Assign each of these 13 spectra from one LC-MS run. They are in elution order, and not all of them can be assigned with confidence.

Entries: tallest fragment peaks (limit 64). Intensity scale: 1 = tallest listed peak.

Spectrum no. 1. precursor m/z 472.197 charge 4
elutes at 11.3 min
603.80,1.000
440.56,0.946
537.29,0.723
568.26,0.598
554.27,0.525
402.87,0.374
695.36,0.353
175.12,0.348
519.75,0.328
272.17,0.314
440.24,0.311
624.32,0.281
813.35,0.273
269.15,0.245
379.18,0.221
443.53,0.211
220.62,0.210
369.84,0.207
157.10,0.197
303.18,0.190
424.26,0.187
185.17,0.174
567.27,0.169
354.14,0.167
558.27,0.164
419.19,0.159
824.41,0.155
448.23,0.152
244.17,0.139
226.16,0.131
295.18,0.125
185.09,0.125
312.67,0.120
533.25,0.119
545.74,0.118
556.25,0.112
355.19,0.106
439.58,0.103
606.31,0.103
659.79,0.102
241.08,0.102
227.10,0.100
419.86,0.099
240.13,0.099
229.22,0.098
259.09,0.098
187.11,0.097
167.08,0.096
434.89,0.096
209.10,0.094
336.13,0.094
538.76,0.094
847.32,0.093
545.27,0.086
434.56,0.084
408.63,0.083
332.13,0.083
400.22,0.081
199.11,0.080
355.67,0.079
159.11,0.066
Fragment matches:
175.12 → y1
303.18 → y2
440.24 → y3
220.62 → y3++
537.29 → y4
269.15 → y4++
624.32 → y5
312.67 → y5++
695.36 → y6
824.41 → y7
187.11 → b2
606.31 → y5-H2O
847.32 → b15-H2O++
159.11 → a2
336.13 → int(SEH-H2O)
354.14 → int(SEH)
Likeliest peptide: VSEHSS[Phospho]PEEEASPHQR [0.75] / VSEHS[Phospho]SPEEEASPHQR [0.15]

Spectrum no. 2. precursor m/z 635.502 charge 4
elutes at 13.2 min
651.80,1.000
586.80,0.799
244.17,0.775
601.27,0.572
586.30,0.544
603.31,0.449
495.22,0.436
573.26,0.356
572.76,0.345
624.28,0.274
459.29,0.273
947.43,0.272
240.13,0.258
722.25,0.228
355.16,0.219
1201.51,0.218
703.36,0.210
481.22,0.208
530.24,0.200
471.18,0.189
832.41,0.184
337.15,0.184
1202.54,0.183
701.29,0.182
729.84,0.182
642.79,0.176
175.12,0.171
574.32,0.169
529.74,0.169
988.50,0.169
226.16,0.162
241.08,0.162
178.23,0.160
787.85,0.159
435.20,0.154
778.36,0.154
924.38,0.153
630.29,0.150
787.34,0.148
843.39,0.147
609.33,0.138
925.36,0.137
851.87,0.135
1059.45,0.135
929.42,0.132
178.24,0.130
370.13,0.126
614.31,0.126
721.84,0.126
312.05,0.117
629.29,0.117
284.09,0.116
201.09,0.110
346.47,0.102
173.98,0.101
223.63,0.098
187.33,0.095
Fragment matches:
244.17 → y2
459.29 → y4
574.32 → y5
703.36 → y6
832.41 → y7
947.43 → y8
370.13 → b6++
226.16 → y2-H2O
929.42 → y8-H2O
529.74 → y9-NH3++
572.76 → y10-H3PO4++
1201.51 → y11-H3PO4
601.27 → y11-H3PO4++
651.80 → y12-H3PO4++
729.84 → y14-H3PO4++
787.34 → y15-H3PO4++
851.87 → y16-H3PO4++
240.13 → b2-NH3
722.25 → b6-NH3
201.09 → int(AE)
530.24 → y9-NH3++ isotope
573.26 → y10-H3PO4++ isotope
787.85 → y15-H3PO4++ isotope
Likeliest peptide: QKS[Phospho]DAEEDGVTGS[Phospho]QDEEDSKPK [0.98]

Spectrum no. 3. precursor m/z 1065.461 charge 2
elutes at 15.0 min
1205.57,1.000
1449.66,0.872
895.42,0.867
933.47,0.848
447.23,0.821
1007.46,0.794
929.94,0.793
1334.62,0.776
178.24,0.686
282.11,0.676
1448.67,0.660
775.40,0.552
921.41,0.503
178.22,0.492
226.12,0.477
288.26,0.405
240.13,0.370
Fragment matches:
447.23 → y5
775.40 → y8
933.47 → y10
1205.57 → y13
1334.62 → y14
1448.67 → y15
1449.66 → y15 isotope
Likeliest peptide: SSS[Phospho]PDKNEGSQSANTIGAGSR [0.50] / SS[Phospho]SPDKNEGSQSANTIGAGSR [0.25] / S[Phospho]SSPDKNEGSQSANTIGAGSR [0.15]

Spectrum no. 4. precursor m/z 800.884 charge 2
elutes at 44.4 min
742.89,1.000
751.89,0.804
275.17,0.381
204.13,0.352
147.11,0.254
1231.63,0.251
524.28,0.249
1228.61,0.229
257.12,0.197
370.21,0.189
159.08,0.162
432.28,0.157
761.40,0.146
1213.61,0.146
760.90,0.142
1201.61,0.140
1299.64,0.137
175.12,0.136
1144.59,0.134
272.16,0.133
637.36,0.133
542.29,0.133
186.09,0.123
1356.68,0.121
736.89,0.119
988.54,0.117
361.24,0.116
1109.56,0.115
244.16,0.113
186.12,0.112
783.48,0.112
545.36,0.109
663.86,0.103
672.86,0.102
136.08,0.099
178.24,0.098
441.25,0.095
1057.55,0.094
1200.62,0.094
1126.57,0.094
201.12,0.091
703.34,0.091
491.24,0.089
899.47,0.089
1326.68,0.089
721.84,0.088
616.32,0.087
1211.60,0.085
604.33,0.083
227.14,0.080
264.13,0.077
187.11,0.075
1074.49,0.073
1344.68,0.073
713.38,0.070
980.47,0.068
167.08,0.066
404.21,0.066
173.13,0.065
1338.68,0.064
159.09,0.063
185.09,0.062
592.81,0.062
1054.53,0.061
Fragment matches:
147.11 → y1
204.13 → y2
275.17 → y3
404.21 → y4
491.24 → y5
604.33 → y6
988.54 → y9
721.84 → y13++
159.08 → b2
272.16 → b3
186.12 → y2-H2O
187.11 → y2-NH3
1057.55 → y10-H3PO4
1144.59 → y11-H3PO4
1231.63 → y12-H3PO4
616.32 → y12-H3PO4++
672.86 → y13-H3PO4++
899.47 → b9-H3PO4
1228.61 → b12-H3PO4
1299.64 → b13-H3PO4
1356.68 → b14-H3PO4
244.16 → a3
751.89 → p-H3PO4++
173.13 → int(LS-CO)
201.12 → int(LS)
Likeliest peptide: SALSSS[Phospho]LRDLSEAGK [0.85] / SALSS[Phospho]SLRDLSEAGK [0.10]

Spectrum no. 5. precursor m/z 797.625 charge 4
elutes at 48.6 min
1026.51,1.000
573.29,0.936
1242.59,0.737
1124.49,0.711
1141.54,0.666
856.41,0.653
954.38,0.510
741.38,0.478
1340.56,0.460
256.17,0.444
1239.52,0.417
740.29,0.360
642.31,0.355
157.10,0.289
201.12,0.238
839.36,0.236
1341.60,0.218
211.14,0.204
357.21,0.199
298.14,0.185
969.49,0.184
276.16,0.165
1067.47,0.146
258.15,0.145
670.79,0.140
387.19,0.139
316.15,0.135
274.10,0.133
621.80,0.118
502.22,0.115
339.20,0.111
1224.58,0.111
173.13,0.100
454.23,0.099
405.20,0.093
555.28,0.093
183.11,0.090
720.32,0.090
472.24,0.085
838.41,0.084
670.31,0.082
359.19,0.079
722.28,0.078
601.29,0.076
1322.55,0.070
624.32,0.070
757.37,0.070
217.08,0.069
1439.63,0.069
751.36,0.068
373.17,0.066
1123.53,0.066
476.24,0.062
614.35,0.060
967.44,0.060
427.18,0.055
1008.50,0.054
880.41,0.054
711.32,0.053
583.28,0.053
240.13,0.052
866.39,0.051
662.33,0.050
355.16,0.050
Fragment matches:
856.41 → y14++
741.38 → b8
1026.51 → b11
1242.59 → b13
1008.50 → b11-H2O
1224.58 → b13-H2O
298.14 → int(VES-H2O)
316.15 → int(VES)
373.17 → int(GVES)
Likeliest peptide: AGAEEIIGGVESEPHSRPYMAY[Phospho]VNTSSKK [0.20] / AGAEEIIGGVESEPHSRPY[Phospho]MAYVNTSSKK [0.15]

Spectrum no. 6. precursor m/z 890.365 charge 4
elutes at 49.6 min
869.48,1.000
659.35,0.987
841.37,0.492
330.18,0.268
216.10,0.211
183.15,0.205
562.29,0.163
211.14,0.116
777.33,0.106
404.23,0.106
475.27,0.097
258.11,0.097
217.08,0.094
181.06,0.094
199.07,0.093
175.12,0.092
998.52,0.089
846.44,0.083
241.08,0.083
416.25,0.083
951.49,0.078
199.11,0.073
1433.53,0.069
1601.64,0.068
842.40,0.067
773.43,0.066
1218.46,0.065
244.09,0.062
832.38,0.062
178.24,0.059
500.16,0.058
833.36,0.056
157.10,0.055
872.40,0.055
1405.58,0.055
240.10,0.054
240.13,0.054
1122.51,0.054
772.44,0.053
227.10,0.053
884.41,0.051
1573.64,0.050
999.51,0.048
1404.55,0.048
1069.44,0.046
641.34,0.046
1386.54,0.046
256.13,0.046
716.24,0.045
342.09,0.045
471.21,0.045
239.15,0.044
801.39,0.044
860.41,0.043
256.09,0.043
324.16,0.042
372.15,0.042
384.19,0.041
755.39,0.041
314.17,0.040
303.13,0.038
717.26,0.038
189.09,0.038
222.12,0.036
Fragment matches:
175.12 → y1
404.23 → y4
475.27 → y5
562.29 → y6
659.35 → y7
330.18 → y7++
772.44 → y8
869.48 → y9
998.52 → y10
216.10 → b2
303.13 → b3
1433.53 → b12
641.34 → y7-H2O
199.07 → b2-NH3
1601.64 → b14-H3PO4
183.15 → int(PL-CO)
189.09 → int(SE-CO)
199.11 → int(EP-CO)
211.14 → int(PL)
217.08 → int(SE)
227.10 → int(EP)
240.10 → int(QE-H2O)
244.09 → int(DQ)
256.13 → int(PSA)
258.11 → int(QE)
384.19 → int(PSAGA)
Likeliest peptide: SQSELDDQHDYDS[Phospho]VASDEDTDQEPLPSAGATR [0.35] / SQSELDDQHDYDSVAS[Phospho]DEDTDQEPLPSAGATR [0.30] / SQSELDDQHDYDSVASDEDT[Phospho]DQEPLPSAGATR [0.20]

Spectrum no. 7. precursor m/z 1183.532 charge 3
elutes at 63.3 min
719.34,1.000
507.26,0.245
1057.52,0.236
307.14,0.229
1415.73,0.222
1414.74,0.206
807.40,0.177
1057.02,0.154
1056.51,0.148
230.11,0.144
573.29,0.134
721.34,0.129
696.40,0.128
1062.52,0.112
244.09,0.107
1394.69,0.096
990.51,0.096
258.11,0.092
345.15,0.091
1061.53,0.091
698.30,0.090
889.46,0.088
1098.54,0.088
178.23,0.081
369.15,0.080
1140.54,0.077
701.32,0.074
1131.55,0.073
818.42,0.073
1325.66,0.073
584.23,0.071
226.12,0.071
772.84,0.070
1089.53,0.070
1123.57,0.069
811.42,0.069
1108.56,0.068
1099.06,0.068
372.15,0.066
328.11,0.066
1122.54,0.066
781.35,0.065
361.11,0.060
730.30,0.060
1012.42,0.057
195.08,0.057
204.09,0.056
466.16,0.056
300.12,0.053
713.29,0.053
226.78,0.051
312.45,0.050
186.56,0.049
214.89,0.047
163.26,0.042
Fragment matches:
307.14 → y2
507.26 → y4
719.34 → y6
818.42 → y7
990.51 → y9
1061.53 → y10
1414.74 → y13
1056.51 → y20++
230.11 → b2
345.15 → b3
730.30 → b6
701.32 → y6-H2O
328.11 → b3-NH3
584.23 → b5-NH3
226.12 → int(PQ)
244.09 → int(QD)
258.11 → int(QE)
300.12 → int(PDS)
372.15 → int(QDQ)
1415.73 → y13 isotope
Likeliest peptide: TQDQQEYYVTT[Phospho]PGAEVEDPQKATAVPDSLC[Carbamidomethyl]K [0.45] / TQDQQEYY[Phospho]VTTPGAEVEDPQKATAVPDSLC[Carbamidomethyl]K [0.15] / TQDQQEYYVT[Phospho]TPGAEVEDPQKATAVPDSLC[Carbamidomethyl]K [0.15] / TQDQQEY[Phospho]YVTTPGAEVEDPQKATAVPDSLC[Carbamidomethyl]K [0.15]

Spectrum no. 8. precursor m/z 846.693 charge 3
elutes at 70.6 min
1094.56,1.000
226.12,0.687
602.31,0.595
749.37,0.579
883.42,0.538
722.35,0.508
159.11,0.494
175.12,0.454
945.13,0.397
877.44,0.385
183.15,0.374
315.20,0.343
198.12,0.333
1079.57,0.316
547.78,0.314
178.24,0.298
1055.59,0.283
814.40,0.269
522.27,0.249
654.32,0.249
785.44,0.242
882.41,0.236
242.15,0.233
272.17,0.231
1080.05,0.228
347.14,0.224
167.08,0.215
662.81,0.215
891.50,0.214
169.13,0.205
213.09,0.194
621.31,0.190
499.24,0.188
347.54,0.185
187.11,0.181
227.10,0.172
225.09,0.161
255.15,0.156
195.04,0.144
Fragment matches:
175.12 → y1
602.31 → y5
749.37 → y6
877.44 → y7
187.11 → b2
347.14 → b3
499.24 → y8-NH3++
159.11 → a2
Likeliest peptide: SVC[Carbamidomethyl]TLQITDT[Phospho]TGS[Phospho]HQFPAMQR [0.15] / SVC[Carbamidomethyl]TLQITDTT[Phospho]GS[Phospho]HQFPAMQR [0.15] / SVC[Carbamidomethyl]TLQITDT[Phospho]T[Phospho]GSHQFPAMQR [0.10] / SVC[Carbamidomethyl]TLQIT[Phospho]DT[Phospho]TGSHQFPAMQR [0.10]

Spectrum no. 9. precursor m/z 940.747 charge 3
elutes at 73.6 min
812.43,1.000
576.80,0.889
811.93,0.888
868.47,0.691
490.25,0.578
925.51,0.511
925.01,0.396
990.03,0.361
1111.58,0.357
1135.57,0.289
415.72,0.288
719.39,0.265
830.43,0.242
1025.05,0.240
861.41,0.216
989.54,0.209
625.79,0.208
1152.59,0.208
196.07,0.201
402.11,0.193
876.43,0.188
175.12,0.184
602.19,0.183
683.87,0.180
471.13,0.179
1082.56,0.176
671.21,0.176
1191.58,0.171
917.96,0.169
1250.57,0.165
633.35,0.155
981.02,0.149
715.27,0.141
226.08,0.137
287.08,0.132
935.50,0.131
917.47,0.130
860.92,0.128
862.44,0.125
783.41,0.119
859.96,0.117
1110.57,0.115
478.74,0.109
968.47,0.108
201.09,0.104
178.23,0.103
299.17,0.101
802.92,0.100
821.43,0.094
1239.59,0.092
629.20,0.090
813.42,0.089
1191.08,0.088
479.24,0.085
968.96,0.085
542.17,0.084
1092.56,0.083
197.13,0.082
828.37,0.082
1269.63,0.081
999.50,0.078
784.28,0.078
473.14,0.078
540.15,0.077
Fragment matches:
175.12 → y1
490.25 → y4
830.43 → y7
415.72 → y7++
1250.57 → y11
625.79 → y11++
860.92 → y16++
917.47 → y17++
812.43 → y7-H2O
813.42 → y7-NH3
478.74 → y9-H3PO4++
1152.59 → y11-H3PO4
576.80 → y11-H3PO4++
633.35 → y12-H3PO4++
683.87 → y13-H3PO4++
719.39 → y14-H3PO4++
783.41 → y15-H3PO4++
811.93 → y16-H3PO4++
868.47 → y17-H3PO4++
925.01 → y18-H3PO4++
989.54 → y19-H3PO4++
1025.05 → y20-H3PO4++
1082.56 → y21-H3PO4++
1191.08 → y23-H3PO4++
197.13 → int(PV)
201.09 → int(AE)
299.17 → int(LGQ)
861.41 → y16++ isotope
925.51 → y18-H3PO4++ isotope
990.03 → y19-H3PO4++ isotope
1191.58 → y23-H3PO4++ isotope
Likeliest peptide: S[Phospho]SSC[Carbamidomethyl]GDAELLGQATLPVGS[Phospho]PSRPMSR [0.35] / SS[Phospho]SC[Carbamidomethyl]GDAELLGQATLPVGS[Phospho]PSRPMSR [0.30] / SSS[Phospho]C[Carbamidomethyl]GDAELLGQATLPVGS[Phospho]PSRPMSR [0.30]

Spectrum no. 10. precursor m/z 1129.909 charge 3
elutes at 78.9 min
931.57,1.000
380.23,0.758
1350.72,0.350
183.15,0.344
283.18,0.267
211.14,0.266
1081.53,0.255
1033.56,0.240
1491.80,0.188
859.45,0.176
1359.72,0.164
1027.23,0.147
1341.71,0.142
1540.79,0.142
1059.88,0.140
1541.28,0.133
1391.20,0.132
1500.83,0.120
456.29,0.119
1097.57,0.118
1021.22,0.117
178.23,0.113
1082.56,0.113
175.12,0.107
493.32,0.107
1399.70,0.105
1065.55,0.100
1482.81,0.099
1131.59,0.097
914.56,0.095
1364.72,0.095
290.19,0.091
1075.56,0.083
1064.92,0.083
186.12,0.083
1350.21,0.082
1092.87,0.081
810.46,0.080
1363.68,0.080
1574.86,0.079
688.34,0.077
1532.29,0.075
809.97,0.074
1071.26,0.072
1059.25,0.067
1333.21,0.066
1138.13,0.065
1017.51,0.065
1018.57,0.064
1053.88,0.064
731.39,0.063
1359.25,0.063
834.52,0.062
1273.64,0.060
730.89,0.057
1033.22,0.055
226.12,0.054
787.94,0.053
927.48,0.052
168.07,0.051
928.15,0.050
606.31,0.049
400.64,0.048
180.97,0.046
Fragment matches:
175.12 → y1
456.29 → y4
834.52 → y8
931.57 → y9
1399.70 → y26++
211.14 → b2
493.32 → b5
1018.57 → b20++
914.56 → y9-NH3
1081.53 → y10-NH3
290.19 → b3-H2O
1574.86 → b16-NH3
183.15 → a2
283.18 → int(PGK)
380.23 → int(PPGK)
Likeliest peptide: LPPGKPGVGDVSRPFSPPIHS[Phospho]SS[Phospho]PPPIAPLAR [0.40] / LPPGKPGVGDVSRPFSPPIHSS[Phospho]S[Phospho]PPPIAPLAR [0.35] / LPPGKPGVGDVSRPFSPPIHS[Phospho]S[Phospho]SPPPIAPLAR [0.05]

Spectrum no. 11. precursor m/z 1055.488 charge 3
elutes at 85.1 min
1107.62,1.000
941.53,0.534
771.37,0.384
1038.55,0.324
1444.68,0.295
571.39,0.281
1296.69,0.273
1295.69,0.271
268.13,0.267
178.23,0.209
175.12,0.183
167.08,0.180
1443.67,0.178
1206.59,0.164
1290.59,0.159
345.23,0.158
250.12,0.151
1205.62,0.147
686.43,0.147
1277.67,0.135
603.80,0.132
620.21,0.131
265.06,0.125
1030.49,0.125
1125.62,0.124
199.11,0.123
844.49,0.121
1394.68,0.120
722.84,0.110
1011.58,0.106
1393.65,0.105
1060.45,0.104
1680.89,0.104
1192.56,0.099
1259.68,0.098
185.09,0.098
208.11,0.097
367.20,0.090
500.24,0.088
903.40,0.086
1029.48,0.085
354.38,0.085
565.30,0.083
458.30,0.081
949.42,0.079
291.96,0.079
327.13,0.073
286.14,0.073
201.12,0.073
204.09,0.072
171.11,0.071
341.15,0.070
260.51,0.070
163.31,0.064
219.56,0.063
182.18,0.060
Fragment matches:
175.12 → y1
345.23 → y3
458.30 → y4
571.39 → y5
686.43 → y6
844.49 → y8
941.53 → y9
1125.62 → y11
1393.65 → y13
620.21 → b6
1060.45 → b11
1107.62 → y11-H2O
1295.69 → y13-H3PO4
268.13 → int(GVE-H2O)
286.14 → int(GVE)
1296.69 → y13-H3PO4 isotope
Likeliest peptide: DTSSNDINGGVEPTPSTVST[Phospho]PSPSADLLGLR [0.40] / DTSSNDINGGVEPTPSTVSTPS[Phospho]PSADLLGLR [0.30] / DTSSNDINGGVEPTPSTVS[Phospho]TPSPSADLLGLR [0.20]

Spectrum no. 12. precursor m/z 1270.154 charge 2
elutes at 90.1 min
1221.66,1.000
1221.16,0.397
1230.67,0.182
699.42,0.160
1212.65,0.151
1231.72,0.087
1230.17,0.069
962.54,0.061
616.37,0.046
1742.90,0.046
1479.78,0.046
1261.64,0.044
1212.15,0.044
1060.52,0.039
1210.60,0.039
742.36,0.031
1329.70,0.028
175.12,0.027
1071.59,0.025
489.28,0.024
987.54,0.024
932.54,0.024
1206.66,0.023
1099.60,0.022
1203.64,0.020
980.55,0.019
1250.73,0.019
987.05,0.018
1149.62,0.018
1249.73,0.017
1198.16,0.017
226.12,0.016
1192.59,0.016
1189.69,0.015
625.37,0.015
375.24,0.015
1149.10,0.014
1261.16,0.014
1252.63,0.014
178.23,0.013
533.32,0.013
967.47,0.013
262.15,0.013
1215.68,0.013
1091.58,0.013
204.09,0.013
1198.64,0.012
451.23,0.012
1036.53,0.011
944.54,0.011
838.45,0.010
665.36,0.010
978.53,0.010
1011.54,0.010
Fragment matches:
175.12 → y1
262.15 → y2
375.24 → y3
489.28 → y4
699.42 → y6
1060.52 → y9
1329.70 → y11
1210.60 → b13
1479.78 → b15
962.54 → y9-H3PO4
1231.72 → y11-H3PO4
838.45 → y15-H3PO4++
987.05 → y18-H3PO4++
1099.60 → y21-H3PO4++
226.12 → b3-H2O
451.23 → b6-H2O
1192.59 → b13-H2O
1742.90 → b18-H3PO4
1221.16 → p-H3PO4++
1261.16 → p-H2O++
1261.64 → p-NH3++
987.54 → y18-H3PO4++ isotope
1221.66 → p-H3PO4++ isotope
Likeliest peptide: GSVGPAPSLSELDLRPPS[Phospho]PINLSR [0.90]

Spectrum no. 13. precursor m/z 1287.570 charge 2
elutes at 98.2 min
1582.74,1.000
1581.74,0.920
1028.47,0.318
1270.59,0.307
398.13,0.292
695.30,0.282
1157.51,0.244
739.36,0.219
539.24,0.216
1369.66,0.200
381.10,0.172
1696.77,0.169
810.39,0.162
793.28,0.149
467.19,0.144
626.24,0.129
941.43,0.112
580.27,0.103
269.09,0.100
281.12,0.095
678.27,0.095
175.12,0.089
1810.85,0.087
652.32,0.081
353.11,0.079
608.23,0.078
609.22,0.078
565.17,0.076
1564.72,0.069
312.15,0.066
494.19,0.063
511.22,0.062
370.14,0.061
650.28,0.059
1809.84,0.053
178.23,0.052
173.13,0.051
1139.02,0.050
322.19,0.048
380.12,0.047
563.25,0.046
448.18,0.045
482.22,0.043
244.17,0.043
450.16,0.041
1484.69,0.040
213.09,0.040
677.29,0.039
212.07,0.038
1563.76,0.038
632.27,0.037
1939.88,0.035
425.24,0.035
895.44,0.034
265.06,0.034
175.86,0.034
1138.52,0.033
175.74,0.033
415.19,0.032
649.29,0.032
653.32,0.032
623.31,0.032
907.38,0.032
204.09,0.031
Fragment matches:
175.12 → y1
322.19 → y2
482.22 → y3
539.24 → y4
652.32 → y5
739.36 → y6
810.39 → y7
941.43 → y8
1028.47 → y9
1157.51 → y10
1270.59 → y11
1369.66 → y12
1484.69 → y13
1581.74 → y14
1696.77 → y15
1564.72 → y14-NH3
1138.52 → y21-H3PO4++
173.13 → a2
213.09 → int(DP)
265.06 → int(PS[Phospho])
312.15 → int(PDV)
415.19 → int(GELD)
425.24 → int(PDVL)
565.17 → int(PS[Phospho]NGE)
1139.02 → y21-H3PO4++ isotope
1582.74 → y14 isotope
Likeliest peptide: SLPS[Phospho]NGELDPDVLESMASLGC[Carbamidomethyl]FR [0.80] / S[Phospho]LPSNGELDPDVLESMASLGC[Carbamidomethyl]FR [0.20]

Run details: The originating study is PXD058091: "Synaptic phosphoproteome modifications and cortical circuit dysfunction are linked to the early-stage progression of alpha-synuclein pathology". Source organism: Mus musculus. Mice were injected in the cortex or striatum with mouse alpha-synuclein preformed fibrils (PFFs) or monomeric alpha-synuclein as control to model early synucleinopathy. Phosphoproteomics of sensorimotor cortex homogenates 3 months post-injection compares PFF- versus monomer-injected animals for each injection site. The sample: strain: C57; material: sensorimotor cortex homogenate; treatment: monomeric alpha-synuclein (control); time: 3 months post-injection; extract: phosphopeptide enrichment (PolyMAC). The peptides result from digestion with trypsin. Fragmentation by HCD; spectra measured on Orbitrap Fusion Lumos.